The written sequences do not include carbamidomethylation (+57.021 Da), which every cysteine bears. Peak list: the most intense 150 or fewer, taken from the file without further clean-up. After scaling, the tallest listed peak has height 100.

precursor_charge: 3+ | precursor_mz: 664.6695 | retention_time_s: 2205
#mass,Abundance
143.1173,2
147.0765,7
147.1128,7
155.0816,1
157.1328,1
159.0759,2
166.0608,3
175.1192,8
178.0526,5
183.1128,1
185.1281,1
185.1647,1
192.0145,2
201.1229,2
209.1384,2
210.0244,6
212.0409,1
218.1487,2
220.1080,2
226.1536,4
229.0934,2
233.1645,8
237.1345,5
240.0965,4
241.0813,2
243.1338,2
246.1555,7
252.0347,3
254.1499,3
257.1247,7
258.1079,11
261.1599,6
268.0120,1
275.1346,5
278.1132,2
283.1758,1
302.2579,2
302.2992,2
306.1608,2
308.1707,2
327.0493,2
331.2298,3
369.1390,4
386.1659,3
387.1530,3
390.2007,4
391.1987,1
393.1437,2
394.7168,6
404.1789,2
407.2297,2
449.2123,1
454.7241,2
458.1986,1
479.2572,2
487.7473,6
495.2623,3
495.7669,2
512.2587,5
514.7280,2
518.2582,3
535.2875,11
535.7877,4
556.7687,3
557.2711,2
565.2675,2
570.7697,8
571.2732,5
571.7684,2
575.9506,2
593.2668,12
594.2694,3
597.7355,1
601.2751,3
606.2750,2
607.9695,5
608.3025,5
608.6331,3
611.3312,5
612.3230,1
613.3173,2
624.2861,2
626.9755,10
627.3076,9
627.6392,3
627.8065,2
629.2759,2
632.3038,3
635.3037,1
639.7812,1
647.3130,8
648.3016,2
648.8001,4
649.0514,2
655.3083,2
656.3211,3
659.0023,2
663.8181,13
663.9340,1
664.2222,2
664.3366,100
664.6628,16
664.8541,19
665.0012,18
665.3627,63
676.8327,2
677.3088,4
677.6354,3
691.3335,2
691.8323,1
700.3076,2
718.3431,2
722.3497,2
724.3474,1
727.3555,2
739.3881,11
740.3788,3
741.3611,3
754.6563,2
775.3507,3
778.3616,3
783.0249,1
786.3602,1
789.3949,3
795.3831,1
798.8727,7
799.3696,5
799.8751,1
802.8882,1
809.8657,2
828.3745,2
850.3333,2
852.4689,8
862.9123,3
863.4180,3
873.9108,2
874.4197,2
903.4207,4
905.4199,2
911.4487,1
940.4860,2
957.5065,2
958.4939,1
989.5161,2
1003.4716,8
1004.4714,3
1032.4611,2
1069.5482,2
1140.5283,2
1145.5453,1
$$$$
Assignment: LGPKDESFEHIQVHEAR
Confidence in the match: confident, 99%
Chemical formula: C87H134N26O28 | Calculated monoisotopic mass: 1990.9861 Da | Precursor error: +0.3 ppm | Intensity explained: 27% | Source protein: Phosphatidylinositol-4-phosphate 5-kinase its3 (Esi_0101_0065, D7FGS6) | Position in protein: 47-63 | Species: Ectocarpus siliculosus | Stretches of unproven order: H14-E15
Assignments: a(2)+ at 143.1173 | y(1)+ at 175.1192 | y(2)+ at 246.1555 | internal GPK at 283.1758 | y(5)++ at 306.1608 | y(8)++ at 495.2623 | y(8)++ M+1 at 495.7669 | y(4)+ at 512.2587 | b(10)++ at 570.7697 | b(10)++ M+1 at 571.2732 | y(15)+++ at 607.9695 | y(15)+++ M+1 at 608.3025 | y(15)+++ M+2 at 608.6331 | y(5)+ at 611.3312 | y(16)+++ at 626.9755 | y(16)+++ M+1 at 627.3076 | y(16)+++ M+2 at 627.6392 | precursor-NH3+++ at 659.0023 | precursor+++ at 664.6628 | precursor+++ M+1 at 665.0012 | y(11)++ at 676.8327 | b(12)++ at 691.3335 | b(12)++ M+1 at 691.8323 | y(6)-NH3+ at 722.3497 | b(7)+ at 727.3555 | y(6)+ at 739.3881 | y(12)++ at 741.3611 | y(13)++ at 798.8727 | y(13)++ M+1 at 799.3696 | y(13)++ M+2 at 799.8751 | y(7)+ at 852.4689 | y(14)++ at 862.9123 | y(14)++ M+1 at 863.4180 | b(15)++ at 873.9108 | b(8)+ at 874.4197 | y(15)++ at 911.4487 | y(8)+ at 989.5161 | b(9)+ at 1003.4716 | b(9)+ M+1 at 1004.4714 | b(10)+ at 1140.5283

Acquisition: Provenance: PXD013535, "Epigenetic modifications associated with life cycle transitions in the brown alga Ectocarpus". Taxon: Ectocarpus siliculosus. Recorded for this sample: strain: Ec32; material: histones from isolated nuclei; extract: acid-extracted histones, SDS-PAGE gel band, protease digest. The digest was prepared with trypsin. Data were collected with HCD fragmentation on Q Exactive HF-X.